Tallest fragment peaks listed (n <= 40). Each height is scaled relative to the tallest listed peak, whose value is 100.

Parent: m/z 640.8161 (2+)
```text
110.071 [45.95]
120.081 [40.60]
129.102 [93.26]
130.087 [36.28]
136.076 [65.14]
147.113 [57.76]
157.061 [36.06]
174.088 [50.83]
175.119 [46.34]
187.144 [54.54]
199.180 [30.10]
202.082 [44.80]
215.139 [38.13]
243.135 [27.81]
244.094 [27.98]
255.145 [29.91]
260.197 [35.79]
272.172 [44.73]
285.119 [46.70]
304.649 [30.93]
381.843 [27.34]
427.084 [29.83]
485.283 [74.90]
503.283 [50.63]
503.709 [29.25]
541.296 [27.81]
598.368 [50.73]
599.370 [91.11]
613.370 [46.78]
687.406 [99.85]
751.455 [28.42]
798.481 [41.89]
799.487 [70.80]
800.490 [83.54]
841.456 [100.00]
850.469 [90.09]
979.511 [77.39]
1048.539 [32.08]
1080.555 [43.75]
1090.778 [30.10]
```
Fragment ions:
mz,ion
129.102,y1-H2O+
136.076,immonium Y
147.113,y1+
503.283,y4+
130.087,y1-NH3+
157.061,b1+
260.197,y2+
244.094,b2+
Proposed peptide: [+42.0106]-NSKQNYQN[+0.9840]LK with an M+1 precursor (medium) or [+42.0106]-NSKQN[+0.9840]YQNLK with an M+1 precursor (very low)
Precursor neutral mass: 1279.618 Da (M+1 peak)

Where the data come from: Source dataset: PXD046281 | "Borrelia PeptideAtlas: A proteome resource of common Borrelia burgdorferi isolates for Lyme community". Species sampled: Borreliella burgdorferi. Experimental condition: run type: fraction series; strain: B31-5A4; extract: total proteome, high pH reversed-phase fractionation; fraction: fraction 9.